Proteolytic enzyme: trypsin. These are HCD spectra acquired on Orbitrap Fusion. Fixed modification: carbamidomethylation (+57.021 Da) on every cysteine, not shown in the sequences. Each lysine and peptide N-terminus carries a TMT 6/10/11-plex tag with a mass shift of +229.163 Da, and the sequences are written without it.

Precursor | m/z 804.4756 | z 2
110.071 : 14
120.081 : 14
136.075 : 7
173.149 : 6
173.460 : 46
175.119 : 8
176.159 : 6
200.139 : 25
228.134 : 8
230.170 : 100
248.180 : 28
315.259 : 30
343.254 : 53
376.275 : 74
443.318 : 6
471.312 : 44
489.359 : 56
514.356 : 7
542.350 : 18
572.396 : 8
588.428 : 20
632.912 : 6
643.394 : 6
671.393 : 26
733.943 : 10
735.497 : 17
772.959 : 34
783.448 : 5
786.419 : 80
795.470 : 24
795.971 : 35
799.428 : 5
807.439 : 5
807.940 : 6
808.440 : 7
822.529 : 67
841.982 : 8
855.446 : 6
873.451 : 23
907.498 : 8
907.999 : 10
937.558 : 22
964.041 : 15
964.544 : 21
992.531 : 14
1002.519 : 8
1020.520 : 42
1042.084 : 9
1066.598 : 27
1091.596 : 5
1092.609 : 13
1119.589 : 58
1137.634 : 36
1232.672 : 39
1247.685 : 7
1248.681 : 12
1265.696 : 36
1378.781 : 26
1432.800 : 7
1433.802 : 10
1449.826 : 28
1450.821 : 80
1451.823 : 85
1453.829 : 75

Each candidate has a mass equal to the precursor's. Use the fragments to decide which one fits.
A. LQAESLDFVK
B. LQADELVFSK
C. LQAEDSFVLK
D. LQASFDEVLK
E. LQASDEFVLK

C; LQAEDSFVLK.

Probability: 0.99
Annotated peaks: {"120.08": "imm F", "230.17": "tag ion", "315.26": "a1", "343.25": "b1", "376.28": "y1", "443.32": "a2", "471.31": "b2", "489.36": "y2", "514.36": "a3", "542.35": "b3", "588.43": "y3", "643.39": "a4", "671.39": "b4", "735.50": "y4", "786.42": "b5", "795.47": "precursor-H2O^2", "795.97": "precursor-H2O^2+i", "822.53": "y5", "855.45": "b6-H2O", "873.45": "b6", "937.56": "y6", "992.53": "a7", "1020.52": "b7", "1066.60": "y7", "1091.60": "a8", "1119.59": "b8", "1137.63": "y8", "1232.67": "b9", "1247.69": "y9-H2O", "1265.70": "y9"}